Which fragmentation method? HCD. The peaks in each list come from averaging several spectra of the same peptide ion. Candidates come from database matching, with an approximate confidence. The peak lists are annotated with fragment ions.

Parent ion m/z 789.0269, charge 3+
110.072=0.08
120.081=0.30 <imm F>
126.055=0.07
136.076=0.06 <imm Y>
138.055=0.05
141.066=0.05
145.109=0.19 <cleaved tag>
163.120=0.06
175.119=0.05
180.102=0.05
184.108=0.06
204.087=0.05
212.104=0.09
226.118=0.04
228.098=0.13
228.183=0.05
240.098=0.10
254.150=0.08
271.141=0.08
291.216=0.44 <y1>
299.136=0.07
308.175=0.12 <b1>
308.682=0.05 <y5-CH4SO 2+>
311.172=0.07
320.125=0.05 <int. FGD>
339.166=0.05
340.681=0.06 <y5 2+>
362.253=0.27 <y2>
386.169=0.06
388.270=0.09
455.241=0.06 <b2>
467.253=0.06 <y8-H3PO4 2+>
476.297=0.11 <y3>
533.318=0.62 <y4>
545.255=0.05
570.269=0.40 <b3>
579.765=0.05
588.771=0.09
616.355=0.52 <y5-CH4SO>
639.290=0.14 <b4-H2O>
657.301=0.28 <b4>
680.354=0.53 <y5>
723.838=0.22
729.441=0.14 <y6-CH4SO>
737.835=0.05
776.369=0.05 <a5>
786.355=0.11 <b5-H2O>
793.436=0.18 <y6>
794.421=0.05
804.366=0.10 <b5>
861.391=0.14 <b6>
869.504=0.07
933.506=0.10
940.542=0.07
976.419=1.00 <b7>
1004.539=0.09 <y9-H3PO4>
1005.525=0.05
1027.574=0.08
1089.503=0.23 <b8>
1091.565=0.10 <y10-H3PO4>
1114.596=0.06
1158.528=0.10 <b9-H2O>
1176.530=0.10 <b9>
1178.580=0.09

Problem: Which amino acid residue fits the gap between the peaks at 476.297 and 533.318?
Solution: It works out to 57.021, which fits glycine (G) (residue mass 57.021).

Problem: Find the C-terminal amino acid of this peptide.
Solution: It is lysine (K).

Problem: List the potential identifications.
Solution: (+144.10)-YFDSFGDLSSAS(+79.97)AIM(+15.99)GNAK(+144.10)
Estimated confidence: strong
Lower-ranked matches: none found

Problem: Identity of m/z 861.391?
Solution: Identity of m/z 861.391: b6 - the first 6 residues (YFDSFG), charge 1+.

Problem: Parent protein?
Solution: Hemoglobin subunit beta-1 (Hbb-b1, P02088), residues 42 to 60.

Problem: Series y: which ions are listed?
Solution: y1, y2, y3, y4, y5 and y6.

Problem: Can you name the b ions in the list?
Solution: b1, b2, b3, b4, b5, b6, b7, b8 and b9.